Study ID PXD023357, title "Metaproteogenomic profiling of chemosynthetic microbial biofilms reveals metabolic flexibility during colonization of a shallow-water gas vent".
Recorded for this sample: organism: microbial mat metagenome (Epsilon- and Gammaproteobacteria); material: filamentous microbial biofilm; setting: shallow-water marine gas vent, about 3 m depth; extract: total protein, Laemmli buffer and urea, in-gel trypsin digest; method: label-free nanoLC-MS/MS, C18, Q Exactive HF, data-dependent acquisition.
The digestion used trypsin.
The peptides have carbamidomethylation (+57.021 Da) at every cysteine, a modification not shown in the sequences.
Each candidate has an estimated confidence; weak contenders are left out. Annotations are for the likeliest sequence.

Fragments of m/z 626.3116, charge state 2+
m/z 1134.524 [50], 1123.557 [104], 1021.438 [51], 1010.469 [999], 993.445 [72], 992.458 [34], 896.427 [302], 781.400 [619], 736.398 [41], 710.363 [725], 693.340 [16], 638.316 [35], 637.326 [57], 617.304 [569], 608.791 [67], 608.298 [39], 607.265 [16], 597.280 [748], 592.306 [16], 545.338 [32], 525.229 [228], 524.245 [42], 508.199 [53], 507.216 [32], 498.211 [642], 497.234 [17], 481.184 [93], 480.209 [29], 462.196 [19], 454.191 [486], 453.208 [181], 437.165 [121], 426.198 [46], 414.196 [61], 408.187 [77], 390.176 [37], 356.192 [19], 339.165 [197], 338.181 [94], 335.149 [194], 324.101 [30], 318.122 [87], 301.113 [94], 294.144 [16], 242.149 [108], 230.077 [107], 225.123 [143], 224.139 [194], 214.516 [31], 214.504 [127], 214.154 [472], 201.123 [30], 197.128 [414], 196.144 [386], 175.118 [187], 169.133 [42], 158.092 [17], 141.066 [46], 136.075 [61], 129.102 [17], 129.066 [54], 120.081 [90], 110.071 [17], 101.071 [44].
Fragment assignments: {"a1+": 101.07, "imm. Y": 136.08, "y1-NH3+": 158.09, "y1+": 175.12, "a2+": 214.15, "b2-H2O+": 224.14, "b2-NH3+": 225.12, "int. ND": 230.08, "b2+": 242.15, "int. NDA": 301.11, "y2-NH3+": 318.12, "int. YC": 324.10, "y2+": 335.15, "b3-H2O+": 338.18, "b3-NH3+": 339.17, "b3+": 356.19, "int. LNDA": 414.20, "b4-H2O+": 453.21, "b4-NH3+": 454.19, "y3-NH3+": 481.18, "y3+": 498.21, "b5-H2O+": 524.25, "b5-NH3+": 525.23, "y4+": 597.28, "parent-H2O++": 617.30, "b6-H2O+": 637.33, "b6-NH3+": 638.32, "y5-NH3+": 693.34, "y5+": 710.36, "b7-H2O+": 736.40, "y6+": 781.40, "y7+": 896.43, "y8-H2O+": 992.46, "y8-NH3+": 993.45, "y8+": 1010.47, "y9+": 1123.56}
Best candidate: QLNDALVYCR
Conf.: almost certain
Could also be: none found
PTMs: only the fixed ones
Molecular formula: C53H86N16O17S
Calculated mass: 1250.6078 Da
Explained intensity: 80%
Bond coverage: 9 of 9
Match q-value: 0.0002
Observed mass: 1250.609 Da